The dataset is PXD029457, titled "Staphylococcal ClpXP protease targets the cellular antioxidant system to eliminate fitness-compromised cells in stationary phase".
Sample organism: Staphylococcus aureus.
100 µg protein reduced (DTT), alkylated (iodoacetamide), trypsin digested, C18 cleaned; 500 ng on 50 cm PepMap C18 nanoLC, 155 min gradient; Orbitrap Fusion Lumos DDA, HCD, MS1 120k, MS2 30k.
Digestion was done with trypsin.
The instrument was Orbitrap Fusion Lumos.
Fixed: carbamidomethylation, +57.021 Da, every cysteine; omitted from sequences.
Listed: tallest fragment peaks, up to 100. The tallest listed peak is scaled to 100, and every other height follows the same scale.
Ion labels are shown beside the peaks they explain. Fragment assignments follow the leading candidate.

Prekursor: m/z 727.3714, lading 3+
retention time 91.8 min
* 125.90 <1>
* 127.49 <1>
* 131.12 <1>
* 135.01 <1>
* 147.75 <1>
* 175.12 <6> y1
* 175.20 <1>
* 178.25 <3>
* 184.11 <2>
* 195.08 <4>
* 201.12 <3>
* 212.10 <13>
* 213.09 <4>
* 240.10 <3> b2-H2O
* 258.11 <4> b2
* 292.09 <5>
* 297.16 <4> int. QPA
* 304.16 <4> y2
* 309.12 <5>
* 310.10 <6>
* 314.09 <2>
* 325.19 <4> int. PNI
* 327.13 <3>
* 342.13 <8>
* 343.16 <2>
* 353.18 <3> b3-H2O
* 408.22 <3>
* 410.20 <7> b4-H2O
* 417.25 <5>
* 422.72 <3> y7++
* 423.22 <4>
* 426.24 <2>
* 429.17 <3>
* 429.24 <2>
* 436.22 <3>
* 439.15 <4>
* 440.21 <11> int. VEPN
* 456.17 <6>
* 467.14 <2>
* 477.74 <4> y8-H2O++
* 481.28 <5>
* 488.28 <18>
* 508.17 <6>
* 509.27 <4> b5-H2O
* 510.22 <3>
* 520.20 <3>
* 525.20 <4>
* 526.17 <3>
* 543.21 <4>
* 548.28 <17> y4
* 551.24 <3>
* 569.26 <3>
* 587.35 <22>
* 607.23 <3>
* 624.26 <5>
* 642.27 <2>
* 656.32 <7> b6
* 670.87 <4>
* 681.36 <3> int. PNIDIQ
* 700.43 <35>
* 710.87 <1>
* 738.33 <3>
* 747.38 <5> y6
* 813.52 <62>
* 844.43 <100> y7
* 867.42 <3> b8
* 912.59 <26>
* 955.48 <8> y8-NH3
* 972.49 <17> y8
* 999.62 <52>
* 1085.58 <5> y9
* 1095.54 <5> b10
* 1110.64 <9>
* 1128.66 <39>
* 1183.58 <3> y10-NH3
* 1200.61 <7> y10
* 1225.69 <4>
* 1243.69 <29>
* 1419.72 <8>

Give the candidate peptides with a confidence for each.
1. EQLGVEPNIDIQPAQPFER 99%
Looks chimeric with: NPDESVLLVAIER/2 at m/z 727.90, with b2 212.10, b3 327.13, y3 417.25, b4 456.17, y4 488.28, b5 543.21, y5 587.35, b6 642.27, y6 700.43, y7 813.52, y8 912.59, y9 999.62, y10 1128.66, y11 1243.69